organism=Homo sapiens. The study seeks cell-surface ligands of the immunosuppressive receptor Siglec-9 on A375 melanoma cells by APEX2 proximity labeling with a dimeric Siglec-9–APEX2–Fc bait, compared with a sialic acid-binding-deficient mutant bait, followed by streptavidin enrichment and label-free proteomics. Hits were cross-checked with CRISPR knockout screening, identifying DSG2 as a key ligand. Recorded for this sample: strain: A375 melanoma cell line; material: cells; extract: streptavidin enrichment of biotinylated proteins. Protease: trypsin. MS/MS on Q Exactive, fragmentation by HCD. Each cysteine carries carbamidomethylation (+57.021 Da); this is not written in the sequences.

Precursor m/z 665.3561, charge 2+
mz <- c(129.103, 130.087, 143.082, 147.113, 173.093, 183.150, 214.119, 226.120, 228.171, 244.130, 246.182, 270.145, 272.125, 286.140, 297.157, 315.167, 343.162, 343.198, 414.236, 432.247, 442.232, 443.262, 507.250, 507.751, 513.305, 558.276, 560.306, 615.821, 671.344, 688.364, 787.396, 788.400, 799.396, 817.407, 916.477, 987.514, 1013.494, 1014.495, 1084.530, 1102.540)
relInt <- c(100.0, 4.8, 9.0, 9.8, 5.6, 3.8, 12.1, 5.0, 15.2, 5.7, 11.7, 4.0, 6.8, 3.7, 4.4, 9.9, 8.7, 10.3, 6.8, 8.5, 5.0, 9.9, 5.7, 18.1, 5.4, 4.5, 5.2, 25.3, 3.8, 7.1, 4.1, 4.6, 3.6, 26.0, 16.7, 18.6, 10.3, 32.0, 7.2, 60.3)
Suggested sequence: VKDAVEQQGEVK
Reliability: 99%
Modifications: none | Chemical formula: C56H96N16O21 | Monoisotopic mass: 1328.6936 Da | Mass error: +3.0 ppm | Share of listed intensity explained: 70% | Protein match: Cell growth-regulating nucleolar protein (LYAR, Q9NX58) | Protein positions: 174-185
Annotation:
| m/z | ion |
|---|---|
| 147.113 | y1 |
| 246.182 | y2 |
| 432.247 | y4 |
| 560.306 | y5 |
| 688.364 | y6 |
| 817.407 | y7 |
| 916.477 | y8 |
| 987.514 | y9 |
| 1102.540 | y10 |
| 615.821 | y11(2+) |
| 228.171 | b2 |
| 343.198 | b3 |
| 414.236 | b4 |
| 513.305 | b5 |
| 1084.530 | b10 |
| 129.103 | y1-H2O |
| 130.087 | y1-NH3 |
| 671.344 | y6-NH3 |
| 799.396 | y7-H2O |
| 244.130 | int(KD) |
| 286.140 | int(DAV) |
| 315.167 | int(KDA) |